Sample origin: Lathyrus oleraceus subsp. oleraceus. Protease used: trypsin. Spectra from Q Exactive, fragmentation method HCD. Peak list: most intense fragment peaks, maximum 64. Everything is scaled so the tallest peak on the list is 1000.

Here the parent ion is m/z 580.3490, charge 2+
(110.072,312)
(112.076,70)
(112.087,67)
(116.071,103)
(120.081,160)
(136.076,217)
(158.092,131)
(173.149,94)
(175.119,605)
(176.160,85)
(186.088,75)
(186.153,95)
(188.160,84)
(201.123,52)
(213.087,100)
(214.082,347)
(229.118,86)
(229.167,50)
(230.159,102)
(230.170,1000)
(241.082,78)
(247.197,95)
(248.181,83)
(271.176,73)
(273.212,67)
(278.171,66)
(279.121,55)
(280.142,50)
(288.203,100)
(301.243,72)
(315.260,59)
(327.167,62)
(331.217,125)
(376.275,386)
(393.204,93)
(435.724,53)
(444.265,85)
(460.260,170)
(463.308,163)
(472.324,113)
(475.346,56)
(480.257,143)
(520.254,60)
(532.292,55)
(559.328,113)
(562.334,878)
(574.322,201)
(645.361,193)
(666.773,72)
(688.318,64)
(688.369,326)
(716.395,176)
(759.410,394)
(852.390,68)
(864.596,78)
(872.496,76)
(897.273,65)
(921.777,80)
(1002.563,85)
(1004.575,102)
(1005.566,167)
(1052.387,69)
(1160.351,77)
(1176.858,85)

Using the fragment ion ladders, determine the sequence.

The precursor at m/z 580.3490 with charge 2+ has a neutral mass of 1158.683 Da.

We read the y series from the C-terminus, starting from water plus a proton (19.018):
y1 175.119: +156.101 = R
y2 288.203: +113.084 = L/I
y4 472.324: +184.121 = a gap that could be A + L/I
Difference between MH+ and the last y ion: 687.37 = a gap (residues unknown)

Beginning at a proton (1.007), read the b ions from the N-terminus:
b1 331.217: +330.210 = T with the terminal +229.16
b2 460.260: +129.043 = E
b3 559.328: +99.068 = V
b4 688.369: +129.041 = E
b5 759.410: +71.041 = A
b6 872.496: +113.086 = L/I
The last b ion falls 269.18 short of MH+ minus water, which corresponds to a gap that could be L/I + R

The matching sequence is (tmt)-TEVEALIR, which has a calculated mass of 1158.681 Da. The steps do not tell L from I, so the letters chosen there are not shown by the ladders.

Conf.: confident, 99%
Labelled peaks: [(175.119, "y1 +R"), (288.203, "y2 +I"), (472.324, "y4 +AL"), (331.217, "b1 +(tmt)-T"), (460.260, "b2 +E"), (559.328, "b3 +V"), (688.369, "b4 +E"), (759.410, "b5 +A"), (872.496, "b6 +L"), (158.092, "y1-17"), (271.176, "y2-17"), (112.087, "R-17 immonium"), (230.170, "cleaved tag")]